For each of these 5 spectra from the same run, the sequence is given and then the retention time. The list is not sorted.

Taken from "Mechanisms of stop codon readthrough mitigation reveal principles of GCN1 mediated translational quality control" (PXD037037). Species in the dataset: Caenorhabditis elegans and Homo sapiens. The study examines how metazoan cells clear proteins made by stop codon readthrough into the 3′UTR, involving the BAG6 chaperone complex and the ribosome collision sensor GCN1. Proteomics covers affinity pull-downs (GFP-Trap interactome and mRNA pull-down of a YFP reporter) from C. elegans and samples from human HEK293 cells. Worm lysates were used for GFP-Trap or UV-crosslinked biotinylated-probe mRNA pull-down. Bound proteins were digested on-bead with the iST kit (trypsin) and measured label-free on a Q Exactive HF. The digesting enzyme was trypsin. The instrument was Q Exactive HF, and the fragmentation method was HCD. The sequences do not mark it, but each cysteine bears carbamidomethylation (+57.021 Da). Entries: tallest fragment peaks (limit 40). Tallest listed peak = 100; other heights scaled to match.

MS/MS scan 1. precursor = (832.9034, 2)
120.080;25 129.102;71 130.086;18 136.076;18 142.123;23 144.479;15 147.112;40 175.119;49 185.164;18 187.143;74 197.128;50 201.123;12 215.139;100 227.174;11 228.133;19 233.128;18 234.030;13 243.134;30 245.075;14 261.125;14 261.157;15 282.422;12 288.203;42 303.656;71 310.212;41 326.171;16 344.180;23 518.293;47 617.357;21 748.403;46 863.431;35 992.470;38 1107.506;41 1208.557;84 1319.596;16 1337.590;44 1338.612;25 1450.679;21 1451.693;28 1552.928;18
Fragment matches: 175.119 -> y1, 288.203 -> y2, 518.293 -> y4, 617.357 -> y5, 748.403 -> y6, 863.431 -> y7, 992.470 -> y8, 1107.506 -> y9, 1208.557 -> y10, 1337.590 -> y11, 1450.679 -> y12, 215.139 -> b2, 197.128 -> b2-H2O, 310.212 -> b3-H2O, 187.143 -> a2, 201.123 -> int. VT, 243.134 -> int. LE, 245.075 -> int. DE, 326.171 -> int. TLE-H2O, 344.180 -> int. TLE, 1451.693 -> y12 isotope
Best match: ITLETDEDMVTEIR (firm)
Recorded at 81.4 min

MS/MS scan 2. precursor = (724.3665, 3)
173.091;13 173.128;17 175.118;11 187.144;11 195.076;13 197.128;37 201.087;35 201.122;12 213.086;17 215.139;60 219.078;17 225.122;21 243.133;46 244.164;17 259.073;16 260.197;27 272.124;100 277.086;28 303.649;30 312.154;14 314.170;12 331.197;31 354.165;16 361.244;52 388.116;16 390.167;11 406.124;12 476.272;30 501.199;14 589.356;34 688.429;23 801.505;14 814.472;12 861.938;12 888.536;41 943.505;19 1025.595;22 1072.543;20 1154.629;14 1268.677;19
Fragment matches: 260.197 -> y2, 361.244 -> y3, 476.272 -> y4, 589.356 -> y5, 688.429 -> y6, 801.505 -> y7, 888.536 -> y8, 1025.595 -> y9, 1154.629 -> y10, 1268.677 -> y11, 272.124 -> b3, 314.170 -> int. AEL, 388.116 -> int. EM(+15.99)E-H2O, 390.167 -> int. LEM(+15.99), 406.124 -> int. EM(+15.99)E
Best match: AAELEM(+15.99)ELNEHSLVIDTLK (firm)
Recorded at 89.0 min

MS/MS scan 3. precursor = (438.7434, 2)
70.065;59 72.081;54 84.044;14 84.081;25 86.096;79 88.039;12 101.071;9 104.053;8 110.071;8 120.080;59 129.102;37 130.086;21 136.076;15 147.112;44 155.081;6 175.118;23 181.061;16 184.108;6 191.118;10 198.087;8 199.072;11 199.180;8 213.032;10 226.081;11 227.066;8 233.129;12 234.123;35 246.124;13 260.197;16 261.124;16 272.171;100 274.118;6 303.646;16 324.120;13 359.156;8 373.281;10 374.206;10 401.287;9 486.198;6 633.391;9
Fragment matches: 147.112 -> y1, 260.197 -> y2, 373.281 -> y3, 633.391 -> y5, 129.102 -> y1-H2O, 130.086 -> y1-NH3, 226.081 -> b2-H2O, 227.066 -> b2-NH3, 324.120 -> b3-NH3, 486.198 -> b4-H2O, 101.071 -> a1, 374.206 -> int. PYL, 70.065 -> P immonium, 84.044 -> Q-NH3 immonium, 84.081 -> K-NH3 immonium, 86.096 -> L/I immonium, 88.039 -> D immonium, 136.076 -> Y immonium
Best match: QDPYLLK (good)
Recorded at 42.4 min

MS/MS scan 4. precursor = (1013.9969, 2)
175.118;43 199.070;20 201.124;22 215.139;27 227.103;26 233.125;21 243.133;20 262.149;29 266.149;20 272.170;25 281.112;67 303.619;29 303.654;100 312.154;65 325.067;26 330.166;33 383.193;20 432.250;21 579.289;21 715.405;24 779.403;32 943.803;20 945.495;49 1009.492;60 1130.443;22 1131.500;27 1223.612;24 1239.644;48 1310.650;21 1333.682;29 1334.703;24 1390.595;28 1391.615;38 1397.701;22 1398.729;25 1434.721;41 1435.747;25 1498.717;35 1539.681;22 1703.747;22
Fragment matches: 175.118 -> y1, 262.149 -> y2, 432.250 -> y4, 579.289 -> y5, 779.403 -> y7, 1009.492 -> y9, 1223.612 -> y11, 1310.650 -> y12, 1397.701 -> y13, 1498.717 -> y14, 330.166 -> b3, 715.405 -> y7-CH4SO, 945.495 -> y9-CH4SO, 1333.682 -> y13-CH4SO, 199.070 -> b2-H2O, 312.154 -> b3-H2O, 383.193 -> b4-H2O
Best match: ESLAQTSSTITESLM(+15.99)GISR (firm)
Recorded at 90.8 min

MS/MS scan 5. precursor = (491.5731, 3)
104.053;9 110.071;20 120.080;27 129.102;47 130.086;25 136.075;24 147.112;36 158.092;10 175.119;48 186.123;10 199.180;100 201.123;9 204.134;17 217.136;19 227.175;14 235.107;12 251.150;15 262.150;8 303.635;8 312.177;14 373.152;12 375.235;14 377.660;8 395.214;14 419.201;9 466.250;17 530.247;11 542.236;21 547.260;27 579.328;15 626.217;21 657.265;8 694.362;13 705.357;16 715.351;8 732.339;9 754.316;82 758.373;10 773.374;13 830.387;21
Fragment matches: 175.119 -> y1, 312.177 -> y2, 530.247 -> y4, 758.373 -> y6, 419.201 -> b3, 547.260 -> b4, 715.351 -> b6, 830.387 -> b7, 158.092 -> y1-NH3, 395.214 -> y3-CH4SO, 466.250 -> y4-CH4SO, 694.362 -> y6-CH4SO, 235.107 -> a2, 104.053 -> M immonium, 110.071 -> H immonium, 120.080 -> F immonium
Best match: DFRQPADLAM(+15.99)HR (firm)
Recorded at 35.9 min